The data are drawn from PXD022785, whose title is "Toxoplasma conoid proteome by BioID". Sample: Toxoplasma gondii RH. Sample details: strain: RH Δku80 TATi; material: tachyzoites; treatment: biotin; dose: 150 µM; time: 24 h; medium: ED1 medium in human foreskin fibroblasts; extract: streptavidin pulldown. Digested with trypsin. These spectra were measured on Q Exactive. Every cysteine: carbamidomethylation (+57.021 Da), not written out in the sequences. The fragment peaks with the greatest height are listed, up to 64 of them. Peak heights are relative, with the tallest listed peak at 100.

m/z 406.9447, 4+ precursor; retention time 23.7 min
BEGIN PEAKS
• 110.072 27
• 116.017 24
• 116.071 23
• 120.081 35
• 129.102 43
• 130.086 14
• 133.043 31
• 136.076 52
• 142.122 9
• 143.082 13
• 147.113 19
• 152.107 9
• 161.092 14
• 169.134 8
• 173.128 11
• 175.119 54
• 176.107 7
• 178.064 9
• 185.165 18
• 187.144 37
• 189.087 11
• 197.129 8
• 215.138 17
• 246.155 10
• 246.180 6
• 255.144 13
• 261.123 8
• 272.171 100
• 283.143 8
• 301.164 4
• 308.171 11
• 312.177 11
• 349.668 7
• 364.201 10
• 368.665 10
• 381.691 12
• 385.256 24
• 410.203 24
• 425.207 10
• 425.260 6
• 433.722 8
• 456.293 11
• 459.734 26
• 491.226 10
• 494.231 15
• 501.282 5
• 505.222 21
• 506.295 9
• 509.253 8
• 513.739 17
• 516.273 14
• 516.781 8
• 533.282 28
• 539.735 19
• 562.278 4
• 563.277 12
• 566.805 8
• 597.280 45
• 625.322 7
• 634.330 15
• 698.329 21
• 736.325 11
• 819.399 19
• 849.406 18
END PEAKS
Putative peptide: KPDHEEICCAIPR (prob. 99%)
Modified residues: only the fixed ones | Calculated mass: 1623.7497 Da | Precursor mass error: -0.0 ppm | Matched intensity: 29% | Protein match: Putative splicing factor 3b, subunit 3 (BN1205_024620, B9PGZ9) | Position in protein: 261-273 | Organism: Toxoplasma gondii | Neutral mass: 1623.750 Da | Order taken from the database: K1-E6
Peaks accounted for:
110.072  imm(H)
133.043  imm(C(cam))
175.119  y1
255.144  y2-NH3
272.171  y2
368.665  b6++
385.256  y3
425.207  b7++
456.293  y4
505.222  b8++
736.325  b6
849.406  b7